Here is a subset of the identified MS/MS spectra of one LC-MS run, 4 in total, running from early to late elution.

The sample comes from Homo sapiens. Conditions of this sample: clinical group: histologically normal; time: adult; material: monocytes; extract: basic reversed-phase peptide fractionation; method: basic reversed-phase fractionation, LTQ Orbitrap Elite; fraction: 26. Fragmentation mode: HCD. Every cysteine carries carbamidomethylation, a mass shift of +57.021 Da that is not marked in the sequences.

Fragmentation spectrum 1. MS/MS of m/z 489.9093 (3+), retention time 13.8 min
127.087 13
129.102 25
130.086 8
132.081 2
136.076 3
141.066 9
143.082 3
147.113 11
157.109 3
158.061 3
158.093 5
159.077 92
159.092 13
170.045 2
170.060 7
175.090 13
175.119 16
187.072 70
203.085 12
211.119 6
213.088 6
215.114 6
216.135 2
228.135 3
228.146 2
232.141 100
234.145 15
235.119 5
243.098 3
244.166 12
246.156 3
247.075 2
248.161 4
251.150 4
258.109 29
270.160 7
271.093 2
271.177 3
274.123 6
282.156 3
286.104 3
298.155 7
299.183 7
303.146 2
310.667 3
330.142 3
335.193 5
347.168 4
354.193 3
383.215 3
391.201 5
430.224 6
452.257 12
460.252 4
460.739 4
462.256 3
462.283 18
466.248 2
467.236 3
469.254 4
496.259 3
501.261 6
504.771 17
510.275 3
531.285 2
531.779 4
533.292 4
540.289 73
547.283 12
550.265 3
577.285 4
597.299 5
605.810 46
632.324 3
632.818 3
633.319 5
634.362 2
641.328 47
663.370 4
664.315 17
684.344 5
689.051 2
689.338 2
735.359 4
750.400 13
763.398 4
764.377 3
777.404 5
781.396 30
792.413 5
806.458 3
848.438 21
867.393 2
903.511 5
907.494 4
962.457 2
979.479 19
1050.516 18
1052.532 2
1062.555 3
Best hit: DAAMAARPHSIDGR 0.99
PTMs: none; Formula: C59H98N22O20S; Calculated monoisotopic mass: 1466.7048 Da; Neutral mass: 1466.706 Da
Fragment annotation: 143.082: AA internal, 157.109: y1-H2O, 158.093: y1-NH3, 159.077: a2, 175.090: AM-CO internal, 175.119: y1, 187.072: b2, 203.085: AM internal, 215.114: y2-NH3, 228.146: AR internal, 232.141: y2, 235.119: PH internal, 258.109: b3, 274.123: AAM internal, 299.183: AAR internal, 330.142: y3-NH3, 347.168: y3, 391.201: y7(2+), 430.224: MAAR internal, 460.252: y4, 460.739: y8-NH3(2+), 462.256: ARPH internal, 469.254: y8(2+), 496.259: y9-NH3(2+), 504.771: y9(2+), 531.285: y10-H2O(2+), 531.779: y10-NH3(2+), 540.289: y10(2+), 547.283: y5, 550.265: PHSID internal, 597.299: y11-NH3(2+), 605.810: y11(2+), 632.324: y12-H2O(2+), 632.818: y12-NH3(2+), 641.328: y12(2+), 684.344: y6, 764.377: y7-NH3, 781.396: y7, 1062.555: y10-NH3

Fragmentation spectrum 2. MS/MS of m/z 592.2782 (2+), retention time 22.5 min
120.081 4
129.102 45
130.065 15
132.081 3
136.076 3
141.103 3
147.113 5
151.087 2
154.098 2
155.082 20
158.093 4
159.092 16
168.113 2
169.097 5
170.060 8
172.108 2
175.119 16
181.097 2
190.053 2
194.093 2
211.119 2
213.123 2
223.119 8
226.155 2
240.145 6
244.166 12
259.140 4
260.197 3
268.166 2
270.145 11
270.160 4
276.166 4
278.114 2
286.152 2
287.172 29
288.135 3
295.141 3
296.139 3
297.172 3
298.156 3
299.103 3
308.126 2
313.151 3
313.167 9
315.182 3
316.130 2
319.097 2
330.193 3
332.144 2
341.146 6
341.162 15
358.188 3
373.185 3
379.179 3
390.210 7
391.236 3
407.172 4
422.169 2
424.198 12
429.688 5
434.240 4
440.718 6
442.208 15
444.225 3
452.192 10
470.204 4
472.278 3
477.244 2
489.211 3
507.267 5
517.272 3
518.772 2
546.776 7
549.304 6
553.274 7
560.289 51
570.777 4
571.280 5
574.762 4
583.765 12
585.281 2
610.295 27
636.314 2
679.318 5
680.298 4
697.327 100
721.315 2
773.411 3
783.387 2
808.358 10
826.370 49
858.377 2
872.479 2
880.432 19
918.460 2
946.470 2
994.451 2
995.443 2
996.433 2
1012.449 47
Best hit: [Carbamyl]-KWESGYNTR 0.99
PTMs: carbamylation on the N-terminus; Formula: C51H74N16O17; Calculated monoisotopic mass: 1182.5418 Da; Neutral mass: 1182.542 Da
Fragment annotation: 136.076: imm(Y), 158.093: y1-NH3, 159.092: imm(W), 172.108: b1, 175.119: y1, 259.140: y2-NH3, 276.166: y2, 278.114: YN internal, 288.135: WE-CO internal, 308.126: SGY internal, 316.130: WE internal, 330.193: a2, 341.162: b2-NH3, 358.188: b2, 373.185: y3-NH3, 390.210: y3, 422.169: SGYN internal, 470.204: b3-NH3, 553.274: y4, 583.765: prec-NH3(2+), 610.295: y5, 679.318: y6-H2O, 680.298: y6-NH3, 697.327: y6, 808.358: y7-H2O, 826.370: y7, 1012.449: y8

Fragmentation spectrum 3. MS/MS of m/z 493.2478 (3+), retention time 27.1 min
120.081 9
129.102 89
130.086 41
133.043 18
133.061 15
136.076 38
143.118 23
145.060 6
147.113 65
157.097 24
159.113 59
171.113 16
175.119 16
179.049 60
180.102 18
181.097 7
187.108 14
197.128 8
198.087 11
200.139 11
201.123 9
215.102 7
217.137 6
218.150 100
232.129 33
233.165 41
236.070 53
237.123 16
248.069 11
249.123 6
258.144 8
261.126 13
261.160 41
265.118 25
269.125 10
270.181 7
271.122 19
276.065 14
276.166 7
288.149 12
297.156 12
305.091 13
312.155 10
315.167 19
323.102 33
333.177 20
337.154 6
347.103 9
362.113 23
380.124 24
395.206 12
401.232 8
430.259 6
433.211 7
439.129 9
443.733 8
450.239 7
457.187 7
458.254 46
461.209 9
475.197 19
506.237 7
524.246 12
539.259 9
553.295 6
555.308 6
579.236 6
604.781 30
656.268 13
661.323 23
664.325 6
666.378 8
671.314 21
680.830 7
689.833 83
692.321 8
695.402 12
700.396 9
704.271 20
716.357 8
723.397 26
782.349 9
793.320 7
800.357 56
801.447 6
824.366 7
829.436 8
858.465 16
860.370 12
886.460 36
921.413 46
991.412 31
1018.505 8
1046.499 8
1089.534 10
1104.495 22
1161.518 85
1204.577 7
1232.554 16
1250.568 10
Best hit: VGLMRPPAYCDAK 0.99
PTMs: only the fixed ones; Formula: C64H104N18O18S2; Calculated monoisotopic mass: 1476.7217 Da; Neutral mass: 1476.722 Da
Fragment annotation: 129.102: a2, 130.086: y1-NH3, 133.043: imm(C(cam)), 136.076: imm(Y), 147.113: y1, 157.097: b2, 200.139: y2-H2O, 201.123: y2-NH3, 218.150: y2, 270.181: b3, 315.167: y3-H2O, 333.177: y3, 347.103: CDA internal, 401.232: LMR internal, 439.129: YCD internal, 458.254: GLMR internal, 461.209: y8(2+), 475.197: y4-H2O, 539.259: y9(2+), 604.781: y10(2+), 656.268: y5, 661.323: y11(2+), 680.830: y12-H2O(2+), 689.833: y12(2+), 704.271: PPAYCD internal, 824.366: y7, 921.413: y8

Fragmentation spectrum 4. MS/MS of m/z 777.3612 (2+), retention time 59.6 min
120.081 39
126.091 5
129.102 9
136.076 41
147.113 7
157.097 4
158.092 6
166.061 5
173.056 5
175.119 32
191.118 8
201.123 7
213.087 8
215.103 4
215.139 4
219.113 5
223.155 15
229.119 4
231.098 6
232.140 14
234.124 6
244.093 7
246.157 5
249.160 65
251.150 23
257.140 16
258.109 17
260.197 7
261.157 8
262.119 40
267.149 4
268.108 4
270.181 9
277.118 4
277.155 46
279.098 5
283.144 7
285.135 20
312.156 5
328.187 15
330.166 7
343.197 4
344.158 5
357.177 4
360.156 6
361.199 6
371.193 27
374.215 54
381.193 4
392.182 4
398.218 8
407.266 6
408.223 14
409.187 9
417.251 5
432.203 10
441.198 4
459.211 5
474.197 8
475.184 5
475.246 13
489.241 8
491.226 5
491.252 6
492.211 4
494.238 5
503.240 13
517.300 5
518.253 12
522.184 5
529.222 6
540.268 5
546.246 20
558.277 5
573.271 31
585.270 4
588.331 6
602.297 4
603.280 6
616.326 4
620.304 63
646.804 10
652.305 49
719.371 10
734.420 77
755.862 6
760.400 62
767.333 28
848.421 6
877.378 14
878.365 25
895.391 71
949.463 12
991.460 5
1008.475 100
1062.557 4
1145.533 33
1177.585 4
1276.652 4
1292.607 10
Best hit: [Carbamyl]-AFFHLQDYDQAR 0.99
PTMs: carbamylation on the N-terminus; Formula: C70H96N20O21; Calculated monoisotopic mass: 1552.7059 Da; Neutral mass: 1552.708 Da
Fragment annotation: 120.081: imm(F), 136.076: imm(Y), 158.092: y1-NH3, 175.119: y1, 223.155: HL-CO internal, 234.124: a2, 244.093: QD internal, 246.157: y2, 251.150: HL internal, 257.140: FH-CO internal, 262.119: b2, 279.098: DY internal, 285.135: FH internal, 357.177: LQD internal, 374.215: y3, 381.193: a3, 398.218: FHL internal, 409.187: b3, 432.203: FFH internal, 489.241: y4, 494.238: HLQD internal, 518.253: a4, 522.184: QDYD internal, 546.246: b4, 573.271: y9(2+), 646.804: y10(2+), 652.305: y5, 767.333: y6, 877.378: y7-H2O, 878.365: y7-NH3, 895.391: y7, 1008.475: y8, 1145.533: y9, 1292.607: y10